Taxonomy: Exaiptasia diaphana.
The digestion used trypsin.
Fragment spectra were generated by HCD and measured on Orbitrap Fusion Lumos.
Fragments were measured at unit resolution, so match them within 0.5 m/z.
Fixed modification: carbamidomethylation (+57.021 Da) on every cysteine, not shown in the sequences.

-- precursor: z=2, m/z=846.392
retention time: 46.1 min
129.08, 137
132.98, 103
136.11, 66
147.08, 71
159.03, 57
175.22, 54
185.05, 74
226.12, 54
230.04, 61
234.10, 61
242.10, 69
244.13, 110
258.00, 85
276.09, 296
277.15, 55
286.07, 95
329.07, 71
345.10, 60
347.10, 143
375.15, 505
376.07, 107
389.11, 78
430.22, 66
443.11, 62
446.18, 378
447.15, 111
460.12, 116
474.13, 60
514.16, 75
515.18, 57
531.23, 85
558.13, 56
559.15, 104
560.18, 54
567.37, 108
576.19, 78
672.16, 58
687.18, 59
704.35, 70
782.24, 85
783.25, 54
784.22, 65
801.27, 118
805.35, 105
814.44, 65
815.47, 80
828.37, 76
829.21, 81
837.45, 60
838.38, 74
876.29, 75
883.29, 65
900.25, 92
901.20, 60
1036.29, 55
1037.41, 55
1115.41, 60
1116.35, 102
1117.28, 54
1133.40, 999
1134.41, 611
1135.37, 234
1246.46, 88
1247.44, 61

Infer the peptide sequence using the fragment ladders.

Taking the precursor at m/z 846.392 with its charge of 2+, we get a neutral mass of 1690.769 Da.

Series: y; read from: C-terminus; start: water plus a proton (19.018):
y1 147.08: +128.06 = K/Q
y2 234.10: +87.02 = S
y(n) 576.19: +342.09 = a gap consistent with R + W
y(n) 704.35: +128.16 = K/Q
y(n) 805.35: +101.00 = T
y(n) 876.29: +70.94 = A
y(n) 1036.29: +160.00 = C(+57.02)
y(n) 1133.40: +97.11 = P
y(n) 1246.46: +113.06 = L/I
Remaining mass between the last y ion and MH+: 445.32 = unidentified residues

b series from the N-terminal end, starting value H+ (1.007):
b2 276.09: +275.08 = a gap consistent with C(+57.02) + D, or F + K/Q, or K/Q + M(+15.99)
b3 375.15: +99.06 = V
b4 446.18: +71.03 = A
b5 559.15: +112.97 = L/I
b(n) 1116.35: +557.20 = unidentified residues

The steps fix [275.08 Da]VALPCAT(K/Q)[342.09 Da]S(K/Q), where a mass stands for residues that they leave open. I and L are not distinguished.

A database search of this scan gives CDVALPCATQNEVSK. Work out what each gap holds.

C[Carbamidomethyl]D weighs 275.058, for the gap of 275.08.
NEV weighs 342.154, for the gap of 342.09.
The peptide's calculated mass is 1690.765 Da.

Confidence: very strong, 98%
Identified fragments: {"129.08": "y1-H2O", "132.98": "a1", "147.08": "y1", "234.10": "y2", "258.00": "b2-H2O", "276.09": "b2", "347.10": "a3", "375.15": "b3", "376.07": "b3 iso1", "446.18": "b4", "447.15": "b4 iso1", "531.23": "a5", "559.15": "b5", "567.37": "y10++", "576.19": "y5", "687.18": "y6-NH3", "704.35": "y6", "805.35": "y7", "837.45": "p-H2O++", "876.29": "y8", "1036.29": "y9", "1115.41": "y10-H2O", "1116.35": "b10", "1117.28": "b10 iso1", "1133.40": "y10", "1134.41": "y10 iso1", "1246.46": "y11", "1247.44": "y11 iso1"}